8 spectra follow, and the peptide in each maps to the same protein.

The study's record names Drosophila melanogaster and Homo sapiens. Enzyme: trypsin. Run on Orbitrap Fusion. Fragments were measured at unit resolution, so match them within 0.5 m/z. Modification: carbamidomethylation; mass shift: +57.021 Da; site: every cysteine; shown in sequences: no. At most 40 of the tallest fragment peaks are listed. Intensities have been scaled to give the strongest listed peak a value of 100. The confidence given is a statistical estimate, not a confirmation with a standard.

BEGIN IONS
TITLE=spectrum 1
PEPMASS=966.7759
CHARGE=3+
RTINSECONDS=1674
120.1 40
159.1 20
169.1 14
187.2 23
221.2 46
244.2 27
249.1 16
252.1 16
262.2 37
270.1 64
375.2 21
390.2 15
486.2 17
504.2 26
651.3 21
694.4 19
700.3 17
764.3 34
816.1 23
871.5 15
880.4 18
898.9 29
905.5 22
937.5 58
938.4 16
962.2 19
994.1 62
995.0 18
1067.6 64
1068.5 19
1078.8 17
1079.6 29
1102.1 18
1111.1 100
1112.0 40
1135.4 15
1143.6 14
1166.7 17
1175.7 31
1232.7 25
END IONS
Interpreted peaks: imm(F) (120.1) | a2 (159.1) | b2-H2O (169.1) | b2 (187.2) | y2 (262.2) | b3-H2O (270.1) | y3 (375.2) | y4-H2O (486.2) | y4 (504.2) | y5 (651.3) | y12^2 (694.4) | y6 (764.3) | y15-H2O^2 or y22^3 (871.5) | y15^2 (880.4) | y16^2 (937.5) | y17^2 (994.1) | y18^2 (1067.6) | y19-H2O^2 (1102.1) | y19^2 (1111.1) | y10 (1135.4) | y20-H2O^2 (1166.7) | y20^2 (1175.7) | y21^2 (1232.7)
Rank 1: VSTFNESFLNENEHDSNAVLM[Oxidation]ELDK [confident]

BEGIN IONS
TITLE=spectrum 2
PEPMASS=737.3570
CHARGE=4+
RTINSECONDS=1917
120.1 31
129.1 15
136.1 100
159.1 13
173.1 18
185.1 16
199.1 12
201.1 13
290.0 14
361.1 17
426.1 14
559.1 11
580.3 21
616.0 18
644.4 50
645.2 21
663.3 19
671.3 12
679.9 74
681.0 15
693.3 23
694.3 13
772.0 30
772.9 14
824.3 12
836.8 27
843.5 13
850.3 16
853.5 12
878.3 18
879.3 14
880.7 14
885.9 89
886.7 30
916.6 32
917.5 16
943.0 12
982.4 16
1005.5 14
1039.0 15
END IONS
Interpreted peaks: imm(F) (120.1) | b2 (129.1) | imm(Y) (136.1) | y9^2 (616.0) | y10^2 (644.4) | b7 (671.3) | y11^2 (679.9) | y13^2 (772.0) | y14^2 (836.8) | a9 (843.5) | y22^3 or b9-H2O (853.5) | y23^3 (885.9) | y15^2 (916.6) | y16^2 (982.4) | y17^2 (1039.0)
Rank 1: GAYPPANAELMCEALAGLCEHFQLRK [confident]

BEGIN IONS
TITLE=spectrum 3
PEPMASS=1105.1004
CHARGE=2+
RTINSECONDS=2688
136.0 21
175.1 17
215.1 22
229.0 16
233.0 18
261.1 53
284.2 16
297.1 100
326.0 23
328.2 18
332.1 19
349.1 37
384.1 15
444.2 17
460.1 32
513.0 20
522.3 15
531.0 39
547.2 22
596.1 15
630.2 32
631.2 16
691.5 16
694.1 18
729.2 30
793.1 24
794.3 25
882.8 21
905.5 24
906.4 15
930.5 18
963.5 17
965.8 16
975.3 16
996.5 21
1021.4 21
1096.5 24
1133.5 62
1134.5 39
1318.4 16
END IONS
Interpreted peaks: y1 (175.1) | a2 (233.0) | b2 (261.1) | b3 (332.1) | y3 (349.1) | y4-H2O (444.2) | b4 (460.1) | b5 (547.2) | y6 (691.5) | b6 (694.1) | b7 (793.1) | y8 (905.5) | y8 13C (906.4) | y17-H2O^2 (930.5) | b9 (963.5) | y18^2 (975.3) | y10 (1133.5) | y10 13C (1134.5)
Rank 1: YPAQSFVVAIIDTLTQLSSR [confident]

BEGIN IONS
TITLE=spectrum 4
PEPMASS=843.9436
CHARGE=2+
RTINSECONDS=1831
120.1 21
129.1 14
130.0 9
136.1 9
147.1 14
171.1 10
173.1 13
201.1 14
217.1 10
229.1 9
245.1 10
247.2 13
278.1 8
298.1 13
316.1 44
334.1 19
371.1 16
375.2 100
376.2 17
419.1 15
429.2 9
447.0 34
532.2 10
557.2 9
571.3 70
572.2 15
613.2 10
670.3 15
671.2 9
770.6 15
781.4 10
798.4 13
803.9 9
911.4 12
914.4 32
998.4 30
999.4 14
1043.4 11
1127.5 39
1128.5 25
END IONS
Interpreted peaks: y1-H2O (129.1) | y1 (147.1) | a2 (173.1) | b2 (201.1) | y2 (278.1) | b3-H2O (298.1) | b3 (316.1) | y3 (375.2) | y3 13C (376.2) | a4 (419.1) | b4-H2O (429.2) | b4 (447.0) | a5 (532.2) | y5 (571.3) | y5 13C (572.2) | y6 (670.3) | y7-NH3 (781.4) | y7 (798.4) | y8 (911.4) | y9 (998.4) | y10 (1127.5) | y10 13C (1128.5)
Rank 1: ISDMIESLQVPVPMK [confident]

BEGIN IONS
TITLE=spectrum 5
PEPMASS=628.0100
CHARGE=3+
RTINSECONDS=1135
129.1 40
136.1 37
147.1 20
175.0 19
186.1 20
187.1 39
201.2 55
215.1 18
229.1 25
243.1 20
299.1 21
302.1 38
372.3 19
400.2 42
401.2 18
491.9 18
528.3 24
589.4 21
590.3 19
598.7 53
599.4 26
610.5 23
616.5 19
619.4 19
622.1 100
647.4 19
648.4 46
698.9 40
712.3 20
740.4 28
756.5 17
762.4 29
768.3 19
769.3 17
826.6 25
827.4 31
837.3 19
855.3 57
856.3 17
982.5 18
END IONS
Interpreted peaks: b3^2 (129.1) | y1 (175.0) | b2 (186.1) | a3 (229.1) | y3 (400.2) | y8^2 (491.9) | y4 (528.3) | y10^2 (598.7) | b12-H2O^2 (619.4) | precursor-H2O^3 (622.1) | y11^2 (648.4) | y12^2 (698.9) | y6 (740.4) | y13^2 (756.5) | y8 (982.5)
Rank 1: QGANDTVTLNQIVKPQR [confident]

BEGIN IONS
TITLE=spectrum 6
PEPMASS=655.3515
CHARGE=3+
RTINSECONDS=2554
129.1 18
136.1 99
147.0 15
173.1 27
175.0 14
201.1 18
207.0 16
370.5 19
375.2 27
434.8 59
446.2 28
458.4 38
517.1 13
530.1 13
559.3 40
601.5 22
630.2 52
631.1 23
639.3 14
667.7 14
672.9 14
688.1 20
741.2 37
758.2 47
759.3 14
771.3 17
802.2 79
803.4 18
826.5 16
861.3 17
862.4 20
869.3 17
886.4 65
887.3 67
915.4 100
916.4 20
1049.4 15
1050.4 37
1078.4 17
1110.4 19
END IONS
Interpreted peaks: a1 (129.1) | imm(Y) (136.1) | y1 (175.0) | y3 (375.2) | y8-H2O^2 (434.8) | y4 (446.2) | b8^2 (458.4) | b4 (530.1) | y5 (559.3) | y6 (630.2) | y6 13C (631.1) | y11^2 (639.3) | b11^2 (667.7) | b6 (688.1) | y7 (758.2) | y7 13C (759.3) | b7 (802.2) | b7 13C (803.4) | y8 (886.4) | b8 (915.4) | b8 13C (916.4) | y9 (1049.4) | b9 (1078.4)
Rank 1: RLEMASNLYQQALASLR [confident]

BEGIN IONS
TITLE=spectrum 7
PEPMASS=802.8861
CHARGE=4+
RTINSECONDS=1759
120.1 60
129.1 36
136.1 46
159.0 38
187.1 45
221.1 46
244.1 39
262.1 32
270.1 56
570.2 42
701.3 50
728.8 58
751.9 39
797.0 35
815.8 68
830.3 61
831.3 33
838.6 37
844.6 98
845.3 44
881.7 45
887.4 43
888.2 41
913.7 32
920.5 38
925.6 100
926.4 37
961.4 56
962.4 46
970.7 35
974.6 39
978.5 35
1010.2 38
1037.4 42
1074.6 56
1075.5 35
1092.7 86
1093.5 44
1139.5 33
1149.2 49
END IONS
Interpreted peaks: imm(F) (120.1) | a2 (159.0) | b2 (187.1) | y2-H2O (270.1) | y6 (701.3) | y19^3 (728.8) | y7 (830.3) | y7 13C (831.3) | y22^3 (844.6) | y23^3 (887.4) | y16^2 (913.7) | y24^3 or b16^2 (925.6) | y8 (961.4) | y17^2 (970.7) | y27^3 (1037.4) | y9 (1074.6) | y9 13C (1075.5) | y19^2 (1092.7) | b10 (1139.5) | y20^2 (1149.2)
Rank 1: VSTFNESFLNENEHDSNAVLMELDKGLR [confident]

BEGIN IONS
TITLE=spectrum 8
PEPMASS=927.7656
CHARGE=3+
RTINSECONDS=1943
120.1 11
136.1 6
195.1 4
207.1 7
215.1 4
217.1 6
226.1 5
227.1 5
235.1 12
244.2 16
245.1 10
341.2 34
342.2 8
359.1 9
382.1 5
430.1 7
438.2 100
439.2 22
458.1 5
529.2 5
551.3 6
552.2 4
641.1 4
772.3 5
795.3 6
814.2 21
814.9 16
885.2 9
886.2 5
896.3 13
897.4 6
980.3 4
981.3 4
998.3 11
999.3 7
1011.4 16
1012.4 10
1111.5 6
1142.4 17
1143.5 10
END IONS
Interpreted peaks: imm(F) (120.1) | a2 (207.1) | b2-H2O (217.1) | y2-H2O (226.1) | b2 (235.1) | y2 (244.2) | y3 (341.2) | b3 (382.1) | y4 (438.2) | y4 13C (439.2) | y5 (551.3) | b6 (641.1) | y7 (795.3) | b8 (885.2) | b8 13C (886.2) | y8 (896.3) | y8 13C (897.4) | b9-H2O (980.3) | b9 (998.3) | b9 13C (999.3) | y9 (1011.4) | y9 13C (1012.4) | b10 (1111.5) | y10 (1142.4) | y10 13C (1143.5)
Rank 1: YAFSTAEDLIVDENAMDTDELPPPK [confident]

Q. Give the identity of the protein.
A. Integrator complex subunit 7 (defl, Q9VT41, Drosophila melanogaster).

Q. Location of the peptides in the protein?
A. VSTFNESFLNENEHDSNAVLMELDK (9-33), VSTFNESFLNENEHDSNAVLMELDKGLR (9-36), ISDMIESLQVPVPMK (182-196), YPAQSFVVAIIDTLTQLSSR (227-246), GAYPPANAELMCEALAGLCEHFQLRK (440-465), YAFSTAEDLIVDENAMDTDELPPPK (466-490), RLEMASNLYQQALASLR (634-650), QGANDTVTLNQIVKPQR (916-932).

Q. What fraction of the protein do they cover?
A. The sequence coverage is 148 of 1001 residues, equal to 15%.